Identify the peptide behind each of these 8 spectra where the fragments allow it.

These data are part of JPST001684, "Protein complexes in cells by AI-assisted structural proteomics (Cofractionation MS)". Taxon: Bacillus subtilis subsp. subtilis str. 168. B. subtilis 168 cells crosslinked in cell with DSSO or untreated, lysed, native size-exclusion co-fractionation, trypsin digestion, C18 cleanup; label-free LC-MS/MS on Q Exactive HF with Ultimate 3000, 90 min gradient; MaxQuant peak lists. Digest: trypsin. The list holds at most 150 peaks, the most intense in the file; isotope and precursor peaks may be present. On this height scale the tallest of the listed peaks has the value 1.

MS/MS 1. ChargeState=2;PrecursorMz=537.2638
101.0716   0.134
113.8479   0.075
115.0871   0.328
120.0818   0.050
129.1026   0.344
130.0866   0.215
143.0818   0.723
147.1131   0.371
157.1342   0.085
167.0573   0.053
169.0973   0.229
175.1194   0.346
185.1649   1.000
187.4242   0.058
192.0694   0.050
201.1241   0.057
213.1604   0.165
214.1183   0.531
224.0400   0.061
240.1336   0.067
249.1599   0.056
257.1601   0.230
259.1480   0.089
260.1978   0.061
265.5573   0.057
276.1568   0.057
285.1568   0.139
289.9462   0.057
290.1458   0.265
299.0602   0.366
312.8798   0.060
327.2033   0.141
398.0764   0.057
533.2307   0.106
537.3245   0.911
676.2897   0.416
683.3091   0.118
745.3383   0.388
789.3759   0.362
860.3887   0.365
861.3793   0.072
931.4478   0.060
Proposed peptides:
- AAAALE[+14.0157]QDDR | 85%
Modified residues: methylation on E6
Labelled peaks: b2 = 143.0818, b3 = 214.1183, y5 = 676.2897, y6 = 789.3759, y1 = 175.1194, a2 = 115.0871, y2 = 290.1458, a4 = 257.1601, int AAAL = 327.2033, b4 = 285.1568, imm Q = 101.0716, y4 = 533.2307, y8 = 931.4478

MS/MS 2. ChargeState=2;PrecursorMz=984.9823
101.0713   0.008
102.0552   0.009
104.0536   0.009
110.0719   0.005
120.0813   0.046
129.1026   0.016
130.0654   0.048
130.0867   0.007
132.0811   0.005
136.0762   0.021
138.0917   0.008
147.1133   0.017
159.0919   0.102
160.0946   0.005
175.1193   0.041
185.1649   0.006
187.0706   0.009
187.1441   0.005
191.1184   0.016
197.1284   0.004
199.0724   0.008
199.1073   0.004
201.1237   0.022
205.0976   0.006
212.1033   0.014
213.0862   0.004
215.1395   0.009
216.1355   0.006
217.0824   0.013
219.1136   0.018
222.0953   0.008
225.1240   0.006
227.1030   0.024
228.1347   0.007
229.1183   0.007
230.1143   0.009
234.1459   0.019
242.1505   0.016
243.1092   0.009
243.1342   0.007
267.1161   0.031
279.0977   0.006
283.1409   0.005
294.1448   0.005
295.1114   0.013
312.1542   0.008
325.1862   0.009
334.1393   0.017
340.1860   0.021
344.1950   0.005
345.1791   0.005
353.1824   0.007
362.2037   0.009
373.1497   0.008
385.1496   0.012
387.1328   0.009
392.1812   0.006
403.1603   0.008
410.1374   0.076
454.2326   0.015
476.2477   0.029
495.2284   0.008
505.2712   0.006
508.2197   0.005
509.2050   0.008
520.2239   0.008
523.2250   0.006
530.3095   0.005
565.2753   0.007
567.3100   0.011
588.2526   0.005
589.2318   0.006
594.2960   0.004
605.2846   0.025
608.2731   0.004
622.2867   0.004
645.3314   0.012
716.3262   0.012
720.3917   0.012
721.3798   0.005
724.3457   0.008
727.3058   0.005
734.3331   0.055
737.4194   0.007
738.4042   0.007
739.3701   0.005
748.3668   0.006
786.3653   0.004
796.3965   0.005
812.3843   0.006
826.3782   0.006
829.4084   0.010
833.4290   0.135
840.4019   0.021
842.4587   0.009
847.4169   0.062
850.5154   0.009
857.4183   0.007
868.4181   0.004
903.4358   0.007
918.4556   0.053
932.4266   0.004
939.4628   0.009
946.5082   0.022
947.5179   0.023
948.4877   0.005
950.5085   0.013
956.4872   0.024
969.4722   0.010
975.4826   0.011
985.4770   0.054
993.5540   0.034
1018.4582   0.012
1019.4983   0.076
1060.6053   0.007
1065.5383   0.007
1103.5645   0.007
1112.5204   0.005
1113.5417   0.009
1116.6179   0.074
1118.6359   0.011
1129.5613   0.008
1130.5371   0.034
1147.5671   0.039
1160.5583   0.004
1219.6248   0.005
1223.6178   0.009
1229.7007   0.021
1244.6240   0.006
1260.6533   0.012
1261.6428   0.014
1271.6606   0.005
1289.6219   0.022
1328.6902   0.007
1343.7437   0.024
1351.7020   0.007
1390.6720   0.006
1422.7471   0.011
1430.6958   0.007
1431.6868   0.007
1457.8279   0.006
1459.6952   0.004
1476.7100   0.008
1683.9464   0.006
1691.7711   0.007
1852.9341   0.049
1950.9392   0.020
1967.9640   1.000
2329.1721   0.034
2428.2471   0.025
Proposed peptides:
- DIQQFRDDLISWFER at M+1 | 40%
Labelled peaks: precursor = 1967.9640, imm W = 159.0919, y14-NH3++ = 918.4556, y14 = 1852.9341, imm F = 120.0813, y1 = 175.1193, a2 = 201.1237, y7 = 950.5085, b8 = 1018.4582, precursor-H2O++ = 975.4826, b9-H2O = 1113.5417, imm E = 102.0552, y5 = 724.3457, imm Q = 101.0713, b2 = 229.1183, y8 = 1065.5383, b7 = 903.4358, b10 = 1244.6240, imm W isotope = 160.0946

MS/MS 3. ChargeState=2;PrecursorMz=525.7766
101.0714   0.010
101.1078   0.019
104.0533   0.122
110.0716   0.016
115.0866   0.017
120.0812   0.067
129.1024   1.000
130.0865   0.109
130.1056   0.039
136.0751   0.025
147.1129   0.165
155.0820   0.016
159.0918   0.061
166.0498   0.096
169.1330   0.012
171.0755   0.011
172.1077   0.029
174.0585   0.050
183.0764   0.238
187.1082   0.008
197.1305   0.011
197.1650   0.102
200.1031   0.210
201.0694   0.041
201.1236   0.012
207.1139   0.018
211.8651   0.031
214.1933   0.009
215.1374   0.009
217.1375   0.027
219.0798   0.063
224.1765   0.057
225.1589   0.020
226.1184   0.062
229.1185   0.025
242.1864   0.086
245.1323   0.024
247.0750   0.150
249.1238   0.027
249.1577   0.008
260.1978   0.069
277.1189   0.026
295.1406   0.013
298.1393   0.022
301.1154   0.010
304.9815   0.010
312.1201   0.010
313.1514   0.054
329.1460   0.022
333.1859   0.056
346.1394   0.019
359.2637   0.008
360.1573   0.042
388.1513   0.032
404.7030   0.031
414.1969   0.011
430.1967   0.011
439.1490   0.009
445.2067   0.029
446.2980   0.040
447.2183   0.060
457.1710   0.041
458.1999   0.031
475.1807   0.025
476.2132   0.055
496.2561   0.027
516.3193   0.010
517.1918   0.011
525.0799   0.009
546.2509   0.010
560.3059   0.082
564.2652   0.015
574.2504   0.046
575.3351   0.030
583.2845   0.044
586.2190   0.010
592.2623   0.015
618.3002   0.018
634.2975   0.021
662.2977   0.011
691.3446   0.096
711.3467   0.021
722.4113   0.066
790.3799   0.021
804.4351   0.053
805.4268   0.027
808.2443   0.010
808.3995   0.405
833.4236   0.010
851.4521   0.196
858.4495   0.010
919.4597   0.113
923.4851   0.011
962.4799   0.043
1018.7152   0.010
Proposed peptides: unidentified

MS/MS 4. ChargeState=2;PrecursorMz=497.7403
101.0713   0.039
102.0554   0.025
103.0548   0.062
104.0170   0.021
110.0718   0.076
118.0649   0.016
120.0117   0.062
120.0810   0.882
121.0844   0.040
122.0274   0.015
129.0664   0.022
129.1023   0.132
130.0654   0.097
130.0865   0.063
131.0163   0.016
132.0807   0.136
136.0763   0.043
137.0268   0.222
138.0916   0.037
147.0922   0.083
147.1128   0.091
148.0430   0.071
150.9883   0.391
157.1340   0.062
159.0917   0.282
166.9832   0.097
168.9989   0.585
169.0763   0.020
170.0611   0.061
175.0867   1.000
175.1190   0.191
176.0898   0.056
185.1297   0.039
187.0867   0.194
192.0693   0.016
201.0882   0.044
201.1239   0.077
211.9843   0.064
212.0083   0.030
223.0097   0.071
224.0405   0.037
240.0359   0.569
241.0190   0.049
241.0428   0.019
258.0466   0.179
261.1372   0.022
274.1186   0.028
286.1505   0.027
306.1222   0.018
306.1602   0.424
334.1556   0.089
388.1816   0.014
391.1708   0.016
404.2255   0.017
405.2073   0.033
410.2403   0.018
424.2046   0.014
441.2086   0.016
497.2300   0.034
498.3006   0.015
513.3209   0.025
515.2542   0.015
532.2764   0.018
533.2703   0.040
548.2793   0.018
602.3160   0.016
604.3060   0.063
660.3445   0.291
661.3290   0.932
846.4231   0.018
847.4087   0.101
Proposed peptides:
- FWGAQ[+0.9840]TQR | 55%
- FWGAQTQ[+0.9840]R | 40%
Labelled peaks, assuming the first: y6 = 661.3290, imm F = 120.0810, a2 = 306.1602, imm W = 159.0917, y1 = 175.1190, y7 = 847.4087, b2 = 334.1556, y5 = 604.3060, y4 = 533.2703, imm F isotope = 121.0844, imm Q = 101.0713, y2-NH3 = 286.1505, y3 = 404.2255, y4-H2O = 515.2542, y7++ = 424.2046

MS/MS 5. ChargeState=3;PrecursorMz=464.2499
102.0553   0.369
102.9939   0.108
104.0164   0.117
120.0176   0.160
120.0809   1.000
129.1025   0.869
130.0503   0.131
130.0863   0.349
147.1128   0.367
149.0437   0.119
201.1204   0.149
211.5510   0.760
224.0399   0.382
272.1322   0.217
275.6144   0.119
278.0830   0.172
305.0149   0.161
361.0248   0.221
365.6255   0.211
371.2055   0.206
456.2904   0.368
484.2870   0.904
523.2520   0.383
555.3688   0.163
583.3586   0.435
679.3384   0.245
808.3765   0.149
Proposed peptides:
- DRVLVEGVNM[+31.9898]VK | 85%
Modified residues: dioxidation on M10
Labelled peaks: b4 = 484.2870, y1-H2O = 129.1025, b5 = 583.3586, y4 = 523.2520, imm E = 102.0553, a4 = 456.2904, y1 = 147.1128, y1-NH3 = 130.0863, y6 = 679.3384, b2 = 272.1322, b3 = 371.2055, y7 = 808.3765

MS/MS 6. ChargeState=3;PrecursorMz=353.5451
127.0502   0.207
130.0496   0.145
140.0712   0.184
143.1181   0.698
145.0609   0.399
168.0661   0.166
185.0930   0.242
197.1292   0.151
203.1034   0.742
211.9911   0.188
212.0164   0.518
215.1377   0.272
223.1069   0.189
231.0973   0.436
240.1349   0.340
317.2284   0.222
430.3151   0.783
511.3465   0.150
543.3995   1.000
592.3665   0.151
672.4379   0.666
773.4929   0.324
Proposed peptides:
- DGLTEILR[+14.0157]K | 85%
Modified residues: methylation on R8
Labelled peaks: y4 = 543.3995, y3 = 430.3151, int TE-CO = 203.1034, y5 = 672.4379, int TE = 231.0973, a2 = 145.0609, y6 = 773.4929, int LT = 215.1377, y2 = 317.2284, int LT-H2O = 197.1292

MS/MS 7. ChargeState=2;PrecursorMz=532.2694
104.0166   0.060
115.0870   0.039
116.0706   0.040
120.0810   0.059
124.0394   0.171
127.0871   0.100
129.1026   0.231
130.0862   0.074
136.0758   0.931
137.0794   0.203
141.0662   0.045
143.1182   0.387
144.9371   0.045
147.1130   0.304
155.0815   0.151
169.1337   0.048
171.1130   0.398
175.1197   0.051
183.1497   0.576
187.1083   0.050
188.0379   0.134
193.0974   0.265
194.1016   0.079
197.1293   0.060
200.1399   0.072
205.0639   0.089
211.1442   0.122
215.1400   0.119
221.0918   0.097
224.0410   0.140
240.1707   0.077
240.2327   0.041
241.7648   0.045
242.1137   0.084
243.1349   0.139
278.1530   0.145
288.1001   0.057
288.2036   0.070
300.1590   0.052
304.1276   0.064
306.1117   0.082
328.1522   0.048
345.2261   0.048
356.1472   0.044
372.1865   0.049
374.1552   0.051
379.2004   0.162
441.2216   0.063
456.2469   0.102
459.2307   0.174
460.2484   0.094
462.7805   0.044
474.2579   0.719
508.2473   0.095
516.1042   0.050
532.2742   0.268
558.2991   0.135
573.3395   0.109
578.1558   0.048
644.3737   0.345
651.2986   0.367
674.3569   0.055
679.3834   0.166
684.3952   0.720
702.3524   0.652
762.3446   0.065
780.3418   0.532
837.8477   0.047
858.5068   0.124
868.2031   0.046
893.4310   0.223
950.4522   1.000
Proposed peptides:
- LGLEE[+14.0157]ETMK | 80%
- LGLEEE[+14.0157]TMK | 10%
Labelled peaks, assuming the first: y8 = 950.4522, y6 = 780.3418, b2 = 171.1130, a2 = 143.1182, y5 = 651.2986, y1 = 147.1130, precursor++ = 532.2742, y1-H2O = 129.1026, y7 = 893.4310, y3 = 379.2004, y2 = 278.1530, y4 = 508.2473, y1-NH3 = 130.0862, y6-H2O = 762.3446, int E[+14.0157]ET = 374.1552, int E[+14.0157]ET-H2O = 356.1472

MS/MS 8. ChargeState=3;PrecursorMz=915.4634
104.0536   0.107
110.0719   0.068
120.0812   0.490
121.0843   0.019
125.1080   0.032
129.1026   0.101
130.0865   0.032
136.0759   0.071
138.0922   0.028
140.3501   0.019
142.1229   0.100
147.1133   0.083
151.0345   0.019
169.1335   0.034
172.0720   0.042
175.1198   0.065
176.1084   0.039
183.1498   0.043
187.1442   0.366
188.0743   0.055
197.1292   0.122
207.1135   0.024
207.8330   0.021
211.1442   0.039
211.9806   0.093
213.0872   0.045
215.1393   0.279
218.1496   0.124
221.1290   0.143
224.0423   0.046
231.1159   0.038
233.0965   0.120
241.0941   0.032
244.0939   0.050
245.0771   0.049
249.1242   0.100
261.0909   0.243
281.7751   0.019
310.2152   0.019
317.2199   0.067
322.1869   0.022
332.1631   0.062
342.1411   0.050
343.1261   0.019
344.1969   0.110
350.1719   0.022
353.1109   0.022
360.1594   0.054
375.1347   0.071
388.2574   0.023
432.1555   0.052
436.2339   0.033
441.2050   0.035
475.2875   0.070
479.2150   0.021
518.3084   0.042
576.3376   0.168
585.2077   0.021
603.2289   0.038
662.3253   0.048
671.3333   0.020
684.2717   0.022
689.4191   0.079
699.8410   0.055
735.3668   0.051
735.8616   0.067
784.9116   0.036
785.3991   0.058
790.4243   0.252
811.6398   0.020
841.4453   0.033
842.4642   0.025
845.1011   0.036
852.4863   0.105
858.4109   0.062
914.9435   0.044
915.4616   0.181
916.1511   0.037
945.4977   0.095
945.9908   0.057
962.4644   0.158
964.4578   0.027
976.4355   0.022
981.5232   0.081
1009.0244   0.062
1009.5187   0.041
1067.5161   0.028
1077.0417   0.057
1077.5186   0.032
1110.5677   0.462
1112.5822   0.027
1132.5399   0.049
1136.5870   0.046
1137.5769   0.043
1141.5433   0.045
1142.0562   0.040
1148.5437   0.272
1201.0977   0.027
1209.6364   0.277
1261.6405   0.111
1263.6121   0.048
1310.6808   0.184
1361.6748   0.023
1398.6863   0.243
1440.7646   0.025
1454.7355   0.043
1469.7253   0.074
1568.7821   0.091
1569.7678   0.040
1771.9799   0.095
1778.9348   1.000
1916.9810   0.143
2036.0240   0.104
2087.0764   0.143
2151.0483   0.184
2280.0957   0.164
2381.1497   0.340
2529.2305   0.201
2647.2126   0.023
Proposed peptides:
- LTFTEDEQPIVAHIWGDKPENFR at M+2 | 90%
Modified residues: none
Labelled peaks: y15 = 1778.9348, imm F = 120.0812, a2 = 187.1442, y20 = 2381.1497, b2 = 215.1393, y9 = 1148.5437, y6 = 790.4243, y11 = 1398.6863, y18 = 2151.0483, y19 = 2280.0957, y8 = 962.4644, int TF-CO = 221.1290, b2-H2O = 197.1292, y10 = 1261.6405, b3-H2O = 344.1969, y17 = 2036.0240, int TF = 249.1242, y16-NH3++ = 945.4977, y13 = 1568.7821, y12 = 1469.7253, imm H = 110.0719, y12++ isotope = 735.8616, y1 = 175.1198, y16-NH3++ isotope = 945.9908, y11++ = 699.8410, y12++ = 735.3668, int EN = 244.0939, int ED = 245.0771, y5 = 662.3253, int PI-CO = 183.1498, int PIVAH = 518.3084, int PI = 211.1442, y13++ = 784.9116, y3 = 436.2339, y14++ = 841.4453, y18-NH3++ = 1067.5161, y2 = 322.1869, int TFT = 350.1719, int TFTE = 479.2150, imm F isotope = 121.0843